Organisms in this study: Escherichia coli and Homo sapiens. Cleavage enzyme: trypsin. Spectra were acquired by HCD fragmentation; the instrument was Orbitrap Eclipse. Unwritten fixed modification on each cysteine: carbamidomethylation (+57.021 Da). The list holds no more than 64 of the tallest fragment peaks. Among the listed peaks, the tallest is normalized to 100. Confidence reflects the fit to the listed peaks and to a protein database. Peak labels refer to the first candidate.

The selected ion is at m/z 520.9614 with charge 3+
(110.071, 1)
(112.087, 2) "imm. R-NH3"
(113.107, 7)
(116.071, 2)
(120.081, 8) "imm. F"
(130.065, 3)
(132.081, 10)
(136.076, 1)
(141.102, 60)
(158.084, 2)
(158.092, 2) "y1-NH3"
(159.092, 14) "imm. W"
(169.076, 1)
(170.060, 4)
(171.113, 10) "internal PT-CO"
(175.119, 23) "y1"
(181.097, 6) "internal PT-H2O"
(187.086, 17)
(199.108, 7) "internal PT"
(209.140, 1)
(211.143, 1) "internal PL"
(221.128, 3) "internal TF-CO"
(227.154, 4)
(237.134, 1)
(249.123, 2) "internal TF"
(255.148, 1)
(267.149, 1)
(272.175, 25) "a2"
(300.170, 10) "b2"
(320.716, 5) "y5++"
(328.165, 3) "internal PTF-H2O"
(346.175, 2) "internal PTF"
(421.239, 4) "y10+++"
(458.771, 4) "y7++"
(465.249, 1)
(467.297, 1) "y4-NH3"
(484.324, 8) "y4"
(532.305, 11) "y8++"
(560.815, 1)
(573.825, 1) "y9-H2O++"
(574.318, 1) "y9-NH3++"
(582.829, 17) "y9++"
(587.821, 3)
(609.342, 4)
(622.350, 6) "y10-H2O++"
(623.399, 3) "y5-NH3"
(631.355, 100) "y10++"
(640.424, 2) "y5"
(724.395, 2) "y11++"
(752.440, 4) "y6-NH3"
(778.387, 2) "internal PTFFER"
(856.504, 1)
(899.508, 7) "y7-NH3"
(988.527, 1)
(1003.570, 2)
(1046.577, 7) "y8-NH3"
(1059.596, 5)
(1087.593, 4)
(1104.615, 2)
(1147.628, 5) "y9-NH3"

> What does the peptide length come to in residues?
A total of 12 residues.

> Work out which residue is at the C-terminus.
R, that is, arginine.

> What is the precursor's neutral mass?
That works out to 1559.862 Da: (m/z − 1.00728) × 3.

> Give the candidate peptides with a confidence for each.
LWPTFFERPLVR
Confidence in the match: confident
Other contenders: nothing close